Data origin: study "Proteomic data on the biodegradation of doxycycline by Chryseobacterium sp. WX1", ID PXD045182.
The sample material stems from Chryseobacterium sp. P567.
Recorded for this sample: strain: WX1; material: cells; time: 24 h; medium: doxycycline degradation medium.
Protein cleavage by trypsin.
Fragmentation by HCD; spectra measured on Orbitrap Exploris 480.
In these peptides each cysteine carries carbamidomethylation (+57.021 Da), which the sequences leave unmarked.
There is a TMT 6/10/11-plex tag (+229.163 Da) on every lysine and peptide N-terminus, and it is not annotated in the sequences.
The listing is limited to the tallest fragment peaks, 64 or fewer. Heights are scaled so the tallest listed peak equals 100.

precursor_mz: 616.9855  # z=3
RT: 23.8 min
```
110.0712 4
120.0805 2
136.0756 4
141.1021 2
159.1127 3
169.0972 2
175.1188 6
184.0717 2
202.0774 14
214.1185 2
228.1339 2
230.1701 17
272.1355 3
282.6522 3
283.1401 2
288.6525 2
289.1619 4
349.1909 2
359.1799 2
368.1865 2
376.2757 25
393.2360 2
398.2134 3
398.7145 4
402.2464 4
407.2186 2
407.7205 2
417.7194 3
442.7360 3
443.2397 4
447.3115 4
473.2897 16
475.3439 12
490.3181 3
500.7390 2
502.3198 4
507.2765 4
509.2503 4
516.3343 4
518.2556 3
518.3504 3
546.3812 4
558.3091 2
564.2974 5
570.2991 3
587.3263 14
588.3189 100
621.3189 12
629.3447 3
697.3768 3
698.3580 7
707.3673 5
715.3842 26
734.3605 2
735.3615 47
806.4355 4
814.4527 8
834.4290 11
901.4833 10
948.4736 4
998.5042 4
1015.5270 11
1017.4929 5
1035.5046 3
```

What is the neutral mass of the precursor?
Subtract 1.00728 from the m/z and multiply the result by 3: 1847.935 Da.

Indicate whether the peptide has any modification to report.
Negative.

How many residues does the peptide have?
Number of residues: 15.

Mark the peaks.
y1 = 175.1188 | y2 = 289.1619 | y3 = 402.2464 | y5 = 587.3263 | y6 = 715.3842 | y7 = 814.4527 | y8 = 901.4833 | y9 = 1015.5270 | b1 = 393.2360 | b2 = 507.2765 | b3 = 564.2974 | b4 = 621.3189 | b5 = 735.3615 | b6 = 834.4290 | b7 = 948.4736 | b8 = 1035.5046 | y2-NH3 = 272.1355 | y5-NH3 = 570.2991 | y6-NH3 = 698.3580 | y8-NH3++ = 442.7360 | y9-NH3 = 998.5042 | b8-H2O = 1017.4929 | a5 = 707.3673 | a6 = 806.4355 | NV internal = 214.1185 | VQ internal = 228.1339 | imm(Y) = 136.0756 | cleaved tag = 230.1701

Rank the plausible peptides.
YNGGNVNSVQNALNR
Confidence in the match: 0.99

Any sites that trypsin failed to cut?
Missed sites: 0.